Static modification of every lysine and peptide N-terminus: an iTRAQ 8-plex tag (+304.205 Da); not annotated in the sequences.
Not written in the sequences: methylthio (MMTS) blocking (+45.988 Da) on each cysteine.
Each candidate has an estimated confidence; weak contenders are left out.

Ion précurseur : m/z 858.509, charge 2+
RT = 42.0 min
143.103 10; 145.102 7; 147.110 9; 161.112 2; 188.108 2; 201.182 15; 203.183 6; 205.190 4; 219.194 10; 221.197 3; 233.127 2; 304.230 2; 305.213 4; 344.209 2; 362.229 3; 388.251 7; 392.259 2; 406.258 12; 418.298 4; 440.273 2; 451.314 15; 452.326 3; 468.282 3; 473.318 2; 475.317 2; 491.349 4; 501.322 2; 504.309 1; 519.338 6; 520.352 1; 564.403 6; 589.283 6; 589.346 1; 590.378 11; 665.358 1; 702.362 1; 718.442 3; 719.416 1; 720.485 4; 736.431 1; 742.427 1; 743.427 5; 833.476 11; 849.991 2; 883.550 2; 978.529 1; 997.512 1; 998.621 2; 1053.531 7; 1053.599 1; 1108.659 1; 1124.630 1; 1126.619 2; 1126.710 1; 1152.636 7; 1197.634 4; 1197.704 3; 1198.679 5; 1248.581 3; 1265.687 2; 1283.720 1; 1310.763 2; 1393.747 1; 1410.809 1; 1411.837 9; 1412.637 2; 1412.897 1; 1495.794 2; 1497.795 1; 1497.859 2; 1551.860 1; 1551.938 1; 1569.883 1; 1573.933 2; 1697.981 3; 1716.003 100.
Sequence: TIAQDYGVLK
Conf.: 99%
Lower-ranked matches: n/a
Modified residues: only the fixed ones | Elemental formula: C64[13C]14H130N18[15N]2O22 | Calculated mass: 1715.0079 Da | Measured neutral mass: 1715.003 Da
Ions assigned: cleaved tag = 305.213 | b1 = 406.258 | y1 = 451.314 | a2 = 491.349 | b2-H2O = 501.322 | b2 = 519.338 | y2 = 564.403 | b3 = 590.378 | b4 = 718.442 | y4 = 720.485 | b5 = 833.476 | parent-NH3++ = 849.991 | y5 = 883.550 | b6-H2O = 978.529 | b7 = 1053.531 | y7 = 1126.619 | b8 = 1152.636 | b9 = 1265.687 | y9 = 1310.763 | parent = 1716.003

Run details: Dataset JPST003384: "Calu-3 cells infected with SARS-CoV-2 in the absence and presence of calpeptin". The sample analysed here came from Homo sapiens. Proteins were digested with trypsin. Instrument for these spectra: TripleTOF 5600.